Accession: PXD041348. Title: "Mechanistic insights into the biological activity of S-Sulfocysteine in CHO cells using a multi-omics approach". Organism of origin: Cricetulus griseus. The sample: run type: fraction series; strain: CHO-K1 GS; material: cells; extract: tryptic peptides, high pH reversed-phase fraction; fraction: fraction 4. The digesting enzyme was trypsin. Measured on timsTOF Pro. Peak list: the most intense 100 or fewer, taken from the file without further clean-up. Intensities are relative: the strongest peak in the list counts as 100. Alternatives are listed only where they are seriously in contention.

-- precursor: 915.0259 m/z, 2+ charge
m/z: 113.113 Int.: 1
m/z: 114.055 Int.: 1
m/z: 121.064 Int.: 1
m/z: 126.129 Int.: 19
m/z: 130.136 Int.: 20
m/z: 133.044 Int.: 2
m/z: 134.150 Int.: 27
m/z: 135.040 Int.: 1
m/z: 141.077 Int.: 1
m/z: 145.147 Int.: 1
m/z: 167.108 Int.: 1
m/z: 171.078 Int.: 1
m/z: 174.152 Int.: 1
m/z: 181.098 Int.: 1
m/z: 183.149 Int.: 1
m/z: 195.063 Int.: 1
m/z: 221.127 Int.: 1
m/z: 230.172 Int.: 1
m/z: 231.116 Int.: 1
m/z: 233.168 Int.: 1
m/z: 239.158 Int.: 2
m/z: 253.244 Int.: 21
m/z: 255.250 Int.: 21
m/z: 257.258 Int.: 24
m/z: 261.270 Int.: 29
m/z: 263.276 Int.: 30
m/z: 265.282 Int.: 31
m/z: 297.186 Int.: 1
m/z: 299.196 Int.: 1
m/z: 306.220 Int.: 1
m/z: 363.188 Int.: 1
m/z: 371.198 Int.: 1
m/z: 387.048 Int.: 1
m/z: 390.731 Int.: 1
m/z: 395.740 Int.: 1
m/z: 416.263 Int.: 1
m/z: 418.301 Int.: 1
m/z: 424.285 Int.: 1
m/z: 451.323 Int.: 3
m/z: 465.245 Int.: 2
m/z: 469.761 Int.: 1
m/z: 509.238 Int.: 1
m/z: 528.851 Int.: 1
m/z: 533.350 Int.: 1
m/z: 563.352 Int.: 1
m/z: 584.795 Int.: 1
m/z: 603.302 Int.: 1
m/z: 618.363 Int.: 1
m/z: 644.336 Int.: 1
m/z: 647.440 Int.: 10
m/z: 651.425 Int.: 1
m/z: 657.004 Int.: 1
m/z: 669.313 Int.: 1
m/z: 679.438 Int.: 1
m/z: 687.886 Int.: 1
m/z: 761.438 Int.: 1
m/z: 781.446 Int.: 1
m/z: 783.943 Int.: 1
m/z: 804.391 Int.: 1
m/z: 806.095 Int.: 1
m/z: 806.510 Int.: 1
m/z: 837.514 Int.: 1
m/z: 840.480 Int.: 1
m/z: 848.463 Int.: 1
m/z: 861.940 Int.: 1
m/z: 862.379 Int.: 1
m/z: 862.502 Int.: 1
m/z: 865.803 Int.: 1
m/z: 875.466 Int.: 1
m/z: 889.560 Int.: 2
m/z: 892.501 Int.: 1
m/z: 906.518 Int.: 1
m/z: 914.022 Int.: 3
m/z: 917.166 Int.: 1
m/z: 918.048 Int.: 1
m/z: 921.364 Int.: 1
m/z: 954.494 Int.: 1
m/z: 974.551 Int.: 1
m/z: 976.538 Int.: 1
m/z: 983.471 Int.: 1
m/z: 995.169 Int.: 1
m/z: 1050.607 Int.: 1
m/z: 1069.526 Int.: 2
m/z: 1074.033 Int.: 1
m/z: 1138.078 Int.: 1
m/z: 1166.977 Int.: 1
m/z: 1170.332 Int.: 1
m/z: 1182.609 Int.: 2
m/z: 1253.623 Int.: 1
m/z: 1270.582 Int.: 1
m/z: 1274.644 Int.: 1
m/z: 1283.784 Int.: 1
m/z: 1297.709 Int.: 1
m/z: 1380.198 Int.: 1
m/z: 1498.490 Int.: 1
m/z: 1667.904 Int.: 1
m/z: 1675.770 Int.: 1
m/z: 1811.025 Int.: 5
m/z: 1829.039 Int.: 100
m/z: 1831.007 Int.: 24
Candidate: (+304.21)-LNFTC(+57.02)EIPVK(+304.21) - 90%
Modified residues: a TMTpro tag on the N-terminus, carbamidomethylation on C5 and a TMTpro tag on K10; Molecular formula: C71[13C]14H139N15[15N]4O22S; Matched intensity: 44%; Neutral mass: 1828.037 Da; Order not shown by the fragments: F3-C5, P8-V9
What each peak is: 126.129 tag reporter, 130.136 tag reporter, 133.044 imm(C(cam)), 134.150 tag reporter, 418.301 b1, 451.323 y1, 533.350 y2-17, 647.440 y3, 889.560 y5, 906.518 prec-17^2, 1069.526 b6, 1182.609 b7, 1297.709 y8, 1829.039 prec